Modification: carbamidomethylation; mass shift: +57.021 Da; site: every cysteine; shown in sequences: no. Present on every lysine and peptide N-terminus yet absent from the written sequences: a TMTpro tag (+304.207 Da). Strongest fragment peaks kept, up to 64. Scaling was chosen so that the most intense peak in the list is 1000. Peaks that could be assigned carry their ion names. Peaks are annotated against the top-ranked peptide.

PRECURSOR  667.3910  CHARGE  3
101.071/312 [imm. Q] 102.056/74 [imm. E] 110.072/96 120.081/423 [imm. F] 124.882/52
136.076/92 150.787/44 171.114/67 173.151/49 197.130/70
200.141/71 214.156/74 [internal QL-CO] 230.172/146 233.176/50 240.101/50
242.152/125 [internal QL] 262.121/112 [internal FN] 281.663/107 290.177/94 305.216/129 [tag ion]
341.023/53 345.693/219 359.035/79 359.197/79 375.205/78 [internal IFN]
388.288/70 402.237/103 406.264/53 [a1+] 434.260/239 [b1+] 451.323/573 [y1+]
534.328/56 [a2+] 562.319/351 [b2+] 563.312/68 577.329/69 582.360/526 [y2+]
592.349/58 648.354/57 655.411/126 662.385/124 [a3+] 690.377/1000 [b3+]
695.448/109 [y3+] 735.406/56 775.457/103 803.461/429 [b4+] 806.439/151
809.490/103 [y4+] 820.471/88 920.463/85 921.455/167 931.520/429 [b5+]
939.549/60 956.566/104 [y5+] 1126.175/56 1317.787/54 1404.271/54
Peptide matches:
- EQQLQIFNLMK, probability 99%
Chemical formula: C78[13C]14H152N18[15N]4O24S | Precursor mass error: +4.5 ppm | Intensity explained: 66% | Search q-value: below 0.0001 | From protein: Regulator of G-protein signaling 12 (Rgs12, Q8CGE9) | Precursor neutral mass: 1999.151 Da | Stretches of unproven order: none

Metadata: The sample material stems from Mus musculus. Medial prefrontal cortex lysed in SDS buffer with protease inhibitors, reduced with DTT, alkylated with iodoacetamide, acetone precipitated, digested, TMT labelled; LC-MS/MS on Orbitrap Fusion Lumos. Proteolysis was carried out with trypsin. Data were collected on Orbitrap Fusion Lumos.